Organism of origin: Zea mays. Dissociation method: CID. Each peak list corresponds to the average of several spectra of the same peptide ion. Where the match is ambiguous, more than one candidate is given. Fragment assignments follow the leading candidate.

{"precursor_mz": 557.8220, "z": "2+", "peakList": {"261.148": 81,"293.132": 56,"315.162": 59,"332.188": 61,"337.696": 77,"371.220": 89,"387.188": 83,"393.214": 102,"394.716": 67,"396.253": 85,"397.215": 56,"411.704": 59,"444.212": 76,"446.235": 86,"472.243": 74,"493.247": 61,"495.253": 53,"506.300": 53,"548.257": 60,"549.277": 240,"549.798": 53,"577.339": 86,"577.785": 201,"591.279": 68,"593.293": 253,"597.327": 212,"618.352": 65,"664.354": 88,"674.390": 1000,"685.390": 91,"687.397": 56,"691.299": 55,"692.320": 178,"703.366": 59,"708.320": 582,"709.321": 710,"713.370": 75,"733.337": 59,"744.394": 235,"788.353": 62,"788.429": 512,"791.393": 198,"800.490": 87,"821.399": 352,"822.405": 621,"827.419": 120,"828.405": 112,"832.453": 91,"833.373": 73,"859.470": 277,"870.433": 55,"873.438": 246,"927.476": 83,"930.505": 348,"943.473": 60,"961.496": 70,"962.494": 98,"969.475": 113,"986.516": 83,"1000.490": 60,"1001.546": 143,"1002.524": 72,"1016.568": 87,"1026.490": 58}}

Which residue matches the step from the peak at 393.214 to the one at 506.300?
The spacing of 113.086 matches leucine or isoleucine (L/I), whose residue mass is 113.084.

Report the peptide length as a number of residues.
11 residues.

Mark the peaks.
y3 +AFR	393.21
y4 +I	506.30
y5 +A	577.34
y6 +P	674.39
y6++	337.70
y7 +N	788.43
y7++	394.72
y8 +A	859.47
y9 +A	930.51
y10 +A	1001.55
int IAF	332.19

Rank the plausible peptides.
* LAAANPAIAFR - 99%

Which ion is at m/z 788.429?
Ion: y7. m/z: 788.429. Corresponds to the last 7 residues (NPAIAFR), charge 1+.